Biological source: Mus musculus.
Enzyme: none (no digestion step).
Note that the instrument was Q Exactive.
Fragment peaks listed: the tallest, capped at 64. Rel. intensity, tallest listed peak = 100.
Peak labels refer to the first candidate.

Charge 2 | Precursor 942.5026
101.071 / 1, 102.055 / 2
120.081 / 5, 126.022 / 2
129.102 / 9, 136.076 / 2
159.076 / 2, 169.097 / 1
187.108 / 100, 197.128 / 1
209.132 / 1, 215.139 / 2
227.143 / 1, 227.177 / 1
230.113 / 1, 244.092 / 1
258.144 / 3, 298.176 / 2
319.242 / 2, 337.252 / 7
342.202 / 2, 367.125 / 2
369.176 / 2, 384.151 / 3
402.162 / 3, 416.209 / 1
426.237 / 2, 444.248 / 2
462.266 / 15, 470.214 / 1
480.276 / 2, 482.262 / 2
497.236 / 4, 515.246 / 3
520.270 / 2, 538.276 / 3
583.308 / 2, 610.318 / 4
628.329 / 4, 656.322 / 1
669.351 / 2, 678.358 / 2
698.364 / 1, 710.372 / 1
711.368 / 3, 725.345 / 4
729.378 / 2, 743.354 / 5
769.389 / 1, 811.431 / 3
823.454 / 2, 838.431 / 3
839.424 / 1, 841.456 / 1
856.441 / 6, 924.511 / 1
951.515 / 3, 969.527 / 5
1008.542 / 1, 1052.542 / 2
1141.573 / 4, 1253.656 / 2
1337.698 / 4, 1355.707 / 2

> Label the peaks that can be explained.
187.108 = y2, 856.441 = b9, 743.354 = b8, 969.527 = b10, 628.329 = b7, 1337.698 = b14-H2O, 497.236 = b6-H2O, 725.345 = b8-H2O, 1141.573 = b12, 610.318 = b7-H2O, 838.431 = b9-H2O, 951.515 = b10-H2O, 515.246 = b6, 384.151 = b5-H2O, 258.144 = y3, 402.162 = b5, 159.076 = b2, 215.139 = int. IT, 342.202 = int. LLD, 102.055 = Imm-E, 1355.707 = b14, 197.128 = int. IT-H2O, 416.209 = y5, 230.113 = int. TGA, 1008.542 = b11-H2O, 169.097 = y2-H2O, 244.092 = int. GGE, 227.177 = int. LL

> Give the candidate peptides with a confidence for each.
1. SAGGELLDLLGDITLTGAPA, probability 0.99